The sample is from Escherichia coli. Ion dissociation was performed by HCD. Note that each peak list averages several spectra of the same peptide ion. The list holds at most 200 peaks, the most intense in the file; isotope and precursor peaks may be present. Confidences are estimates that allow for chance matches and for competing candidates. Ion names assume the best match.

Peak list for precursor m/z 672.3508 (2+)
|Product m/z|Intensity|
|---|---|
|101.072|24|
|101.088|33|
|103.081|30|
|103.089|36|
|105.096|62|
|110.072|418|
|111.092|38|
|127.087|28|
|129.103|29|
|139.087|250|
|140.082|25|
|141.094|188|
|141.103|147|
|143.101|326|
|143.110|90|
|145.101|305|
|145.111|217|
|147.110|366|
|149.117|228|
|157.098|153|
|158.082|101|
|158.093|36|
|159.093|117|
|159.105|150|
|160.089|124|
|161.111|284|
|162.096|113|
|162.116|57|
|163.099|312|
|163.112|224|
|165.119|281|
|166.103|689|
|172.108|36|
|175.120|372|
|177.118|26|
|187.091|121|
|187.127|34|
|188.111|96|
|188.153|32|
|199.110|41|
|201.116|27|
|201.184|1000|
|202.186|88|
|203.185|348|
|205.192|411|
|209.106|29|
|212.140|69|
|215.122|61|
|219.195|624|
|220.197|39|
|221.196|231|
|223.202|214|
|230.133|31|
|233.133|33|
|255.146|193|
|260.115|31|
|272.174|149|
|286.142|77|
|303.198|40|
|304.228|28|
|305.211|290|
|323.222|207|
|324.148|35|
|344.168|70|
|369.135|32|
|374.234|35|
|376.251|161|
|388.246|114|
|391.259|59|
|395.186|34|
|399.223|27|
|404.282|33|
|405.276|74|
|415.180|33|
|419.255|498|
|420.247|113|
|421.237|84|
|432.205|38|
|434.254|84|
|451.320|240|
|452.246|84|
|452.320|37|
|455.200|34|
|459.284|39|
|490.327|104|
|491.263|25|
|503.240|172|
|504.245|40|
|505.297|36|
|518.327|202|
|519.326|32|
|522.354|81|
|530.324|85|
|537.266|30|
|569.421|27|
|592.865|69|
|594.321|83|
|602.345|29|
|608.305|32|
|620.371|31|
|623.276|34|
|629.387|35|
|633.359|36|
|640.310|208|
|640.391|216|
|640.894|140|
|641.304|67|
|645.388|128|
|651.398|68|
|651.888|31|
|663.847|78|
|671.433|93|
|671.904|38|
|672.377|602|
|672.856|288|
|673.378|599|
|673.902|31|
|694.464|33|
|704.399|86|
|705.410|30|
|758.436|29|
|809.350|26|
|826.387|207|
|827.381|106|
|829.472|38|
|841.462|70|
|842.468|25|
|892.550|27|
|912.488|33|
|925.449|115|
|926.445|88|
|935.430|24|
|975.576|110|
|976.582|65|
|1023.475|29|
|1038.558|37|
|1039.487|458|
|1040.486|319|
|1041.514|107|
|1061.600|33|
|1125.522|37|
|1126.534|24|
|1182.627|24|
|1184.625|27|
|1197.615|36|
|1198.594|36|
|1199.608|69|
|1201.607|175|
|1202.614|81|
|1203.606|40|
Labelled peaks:
| m/z | ion |
|---|---|
| 175.120 | y1 +R |
| 272.174 | y2 +P |
| 432.205 | y3 +C(cam) |
| 503.240 | y4 +A |
| 640.310 | y5 +H |
| 826.387 | y6 +W |
| 925.449 | y7 +V |
| 419.255 | b1 +(itraq8)-N |
| 518.327 | b2 +V |
| 704.399 | b3 +W |
| 841.462 | b4 +H |
| 421.237 | b4^2+ |
| 912.488 | b5 +A |
| 158.093 | y1-NH3 |
| 255.146 | y2-NH3 |
| 415.180 | y3-NH3 |
| 623.276 | y5-NH3 |
| 809.350 | y6-NH3 |
| 391.259 | a1 |
| 490.327 | a2 |
| 663.847 | parent-NH3^2+ |
| 369.135 | internal HAC(cam) |
| 395.186 | internal WHA |
| 110.072 | imm H |
| 159.093 | imm W |
| 305.211 | whole tag |
| 504.245 | y4 13C |
| 519.326 | b2 13C |
| 641.304 | y5 13C |
| 705.410 | b3 13C |
| 827.381 | y6 13C |
| 842.468 | b4 13C |
| 926.445 | y7 13C |
Proposed peptide: (itraq8)-NVWHAC(cam)PR
ID confidence: 99%
Lower-ranked matches: none
Mods: an iTRAQ 8-plex tag on the N-terminus and carbamidomethylation on C6
Molecular formula: C52[13C]7H90N19[15N]O14S
Theoretical neutral mass: 1342.6871 Da
Matched intensity: 22%
Bond coverage: 7 of 7
Protein: UPF0304 protein YfbU (yfbU, P0A8W8)
Residues: 142-149
Order not shown by the fragments: none